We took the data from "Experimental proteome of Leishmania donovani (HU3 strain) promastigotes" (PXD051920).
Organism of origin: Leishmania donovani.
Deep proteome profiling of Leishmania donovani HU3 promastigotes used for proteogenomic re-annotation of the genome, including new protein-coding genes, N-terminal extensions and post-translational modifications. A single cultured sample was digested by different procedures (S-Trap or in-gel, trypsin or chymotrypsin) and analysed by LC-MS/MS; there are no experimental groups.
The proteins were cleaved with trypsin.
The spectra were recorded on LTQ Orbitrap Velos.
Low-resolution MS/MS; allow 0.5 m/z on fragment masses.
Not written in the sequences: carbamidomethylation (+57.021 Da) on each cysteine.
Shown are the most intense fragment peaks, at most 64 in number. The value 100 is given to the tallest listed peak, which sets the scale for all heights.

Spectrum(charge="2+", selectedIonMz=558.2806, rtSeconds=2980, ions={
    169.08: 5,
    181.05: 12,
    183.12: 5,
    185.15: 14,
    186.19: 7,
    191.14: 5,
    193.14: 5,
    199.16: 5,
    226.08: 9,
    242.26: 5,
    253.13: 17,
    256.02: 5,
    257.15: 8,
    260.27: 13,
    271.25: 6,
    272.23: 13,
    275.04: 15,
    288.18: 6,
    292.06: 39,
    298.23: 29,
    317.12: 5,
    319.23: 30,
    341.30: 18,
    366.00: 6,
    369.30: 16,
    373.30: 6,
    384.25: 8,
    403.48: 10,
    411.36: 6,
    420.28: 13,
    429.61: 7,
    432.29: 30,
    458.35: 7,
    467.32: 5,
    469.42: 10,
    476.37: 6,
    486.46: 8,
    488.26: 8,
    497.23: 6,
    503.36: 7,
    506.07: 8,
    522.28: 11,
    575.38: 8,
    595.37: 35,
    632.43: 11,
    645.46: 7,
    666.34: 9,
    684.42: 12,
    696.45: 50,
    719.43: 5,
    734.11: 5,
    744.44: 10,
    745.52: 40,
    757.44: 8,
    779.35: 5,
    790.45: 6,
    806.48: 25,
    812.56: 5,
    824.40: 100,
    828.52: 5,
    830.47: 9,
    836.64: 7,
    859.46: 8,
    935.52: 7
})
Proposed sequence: YQQTYISGR, probability 0.99
PTMs: none; Molecular formula: C49H74N14O16; Calculated monoisotopic mass: 1114.5407 Da; Share of listed intensity explained: 49%; Cleavages seen: 5 of 8; Neutral mass: 1114.547 Da
Annotation: 319.23: y3 +SGR; 432.29: y4 +I; 595.37: y5 +Y; 298.23: y5²⁺; 696.45: y6 +T; 824.40: y7 +Q; 292.06: b2 +YQ; 420.28: b3 +Q; 684.42: b5 +TY; 806.48: y7-H2O; 935.52: y8-NH3; 275.04: b2-NH3; 503.36: b4-H2O; 666.34: b5-H2O; 779.35: b6-H2O